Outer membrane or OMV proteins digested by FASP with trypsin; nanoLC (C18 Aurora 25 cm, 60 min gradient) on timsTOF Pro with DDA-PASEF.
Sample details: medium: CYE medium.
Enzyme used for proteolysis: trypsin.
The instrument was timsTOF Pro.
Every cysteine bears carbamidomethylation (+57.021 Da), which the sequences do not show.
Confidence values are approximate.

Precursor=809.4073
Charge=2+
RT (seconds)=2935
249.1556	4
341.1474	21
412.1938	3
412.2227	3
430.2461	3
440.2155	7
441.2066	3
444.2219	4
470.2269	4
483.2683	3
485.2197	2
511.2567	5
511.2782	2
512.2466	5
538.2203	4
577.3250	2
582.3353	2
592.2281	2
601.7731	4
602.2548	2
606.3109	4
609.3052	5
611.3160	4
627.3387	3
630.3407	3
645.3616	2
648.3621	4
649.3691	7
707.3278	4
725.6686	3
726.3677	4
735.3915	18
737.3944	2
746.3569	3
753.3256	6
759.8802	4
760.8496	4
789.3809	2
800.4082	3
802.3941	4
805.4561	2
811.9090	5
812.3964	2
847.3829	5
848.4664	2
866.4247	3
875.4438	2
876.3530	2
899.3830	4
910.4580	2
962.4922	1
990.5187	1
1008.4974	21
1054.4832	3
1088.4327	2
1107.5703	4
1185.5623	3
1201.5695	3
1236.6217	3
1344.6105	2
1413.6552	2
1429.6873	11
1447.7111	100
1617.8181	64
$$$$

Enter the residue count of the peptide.
Number of residues: 15.

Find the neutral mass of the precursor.
The value is 1616.800 Da, the product of (m/z − 1.00728) and 2.

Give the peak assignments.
{"577.33": "y5", "648.36": "y6", "735.39": "y7", "848.47": "y8", "1008.50": "y9", "1107.57": "y10", "1447.71": "y13", "759.88": "y14 2+", "511.26": "b5", "630.34": "y6-H2O", "609.31": "y11-H2O 2+", "1429.69": "y13-H2O", "753.33": "b7-NH3", "866.42": "b8-NH3", "800.41": "parent-H2O 2+", "1617.82": "parent", "341.15": "int PDQ", "440.22": "int PDQV"}

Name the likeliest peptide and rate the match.
1. VAPDQVCISATVETK (99%)